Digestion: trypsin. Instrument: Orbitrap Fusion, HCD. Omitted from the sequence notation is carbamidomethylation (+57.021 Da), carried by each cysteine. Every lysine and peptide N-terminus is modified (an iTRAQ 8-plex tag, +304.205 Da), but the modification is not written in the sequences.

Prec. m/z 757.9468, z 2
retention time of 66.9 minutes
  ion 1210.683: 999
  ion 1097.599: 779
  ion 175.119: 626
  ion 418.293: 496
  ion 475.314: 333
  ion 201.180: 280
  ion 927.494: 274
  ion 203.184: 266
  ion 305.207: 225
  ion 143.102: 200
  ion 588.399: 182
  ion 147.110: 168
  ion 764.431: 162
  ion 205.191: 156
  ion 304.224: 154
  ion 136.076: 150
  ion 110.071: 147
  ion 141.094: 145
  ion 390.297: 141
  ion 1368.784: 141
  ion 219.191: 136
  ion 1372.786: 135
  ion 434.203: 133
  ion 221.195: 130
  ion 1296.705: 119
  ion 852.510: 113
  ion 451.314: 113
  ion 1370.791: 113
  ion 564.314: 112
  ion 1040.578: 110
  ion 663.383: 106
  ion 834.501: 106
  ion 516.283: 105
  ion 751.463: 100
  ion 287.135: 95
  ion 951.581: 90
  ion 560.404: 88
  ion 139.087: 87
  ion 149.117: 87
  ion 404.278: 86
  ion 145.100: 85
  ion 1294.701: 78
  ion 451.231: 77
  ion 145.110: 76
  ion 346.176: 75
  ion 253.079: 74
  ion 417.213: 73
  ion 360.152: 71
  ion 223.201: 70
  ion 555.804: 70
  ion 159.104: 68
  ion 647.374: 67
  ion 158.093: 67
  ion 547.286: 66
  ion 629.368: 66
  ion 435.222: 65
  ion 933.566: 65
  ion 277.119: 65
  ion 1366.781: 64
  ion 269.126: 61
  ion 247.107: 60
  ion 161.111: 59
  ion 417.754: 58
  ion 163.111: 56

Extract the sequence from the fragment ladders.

The precursor m/z of 757.9468 at charge 2+ translates to a neutral mass of 1513.879 Da.

Take water plus a proton (19.018) as the start and read the y series from the C-terminus:
y1 175.119: +156.101 = R
y3 451.231: +276.112 = a gap that fits E + F (order open)
y4 564.314: +113.083 = L/I
y5 663.383: +99.069 = V
y6 764.431: +101.048 = T
y7 927.494: +163.063 = Y
y8 1040.578: +113.084 = L/I
y9 1097.599: +57.021 = G
From the last y ion to the intact peptide (MH+): 417.29 = L/I with the terminal +304.21

Reading from the N-terminal end, the b series starts at a proton (1.007):
b1 418.293: +417.286 = L/I with the terminal +304.21
b2 475.314: +57.021 = G
b3 588.399: +113.085 = L/I
b4 751.463: +163.064 = Y
b5 852.510: +101.047 = T
b6 951.581: +99.071 = V

Partial sequence: LGLYTVL[276.112 Da]R. L stands for leucine or isoleucine, which have the same mass.

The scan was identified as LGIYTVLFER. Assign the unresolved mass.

- FE: calculated 276.111, observed 276.112
The whole peptide comes to 1513.881 Da, against 1513.879 measured.

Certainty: high, 99%
Fragment matches: y1 (175.119) | y3 (451.231) | y4 (564.314) | y5 (663.383) | y6 (764.431) | y7 (927.494) | y8 (1040.578) | y9 (1097.599) | b1 (418.293) | b2 (475.314) | b3 (588.399) | b4 (751.463) | b5 (852.510) | b6 (951.581) | y1-17 (158.093) | y2-17 (287.135) | y3-17 (434.203) | y4-17 (547.286) | b5-18 (834.501) | b6-18 (933.566) | a1 (390.297) | a3 (560.404) | internal FE (277.119) | internal GIYT (435.222) | immonium Y (136.076)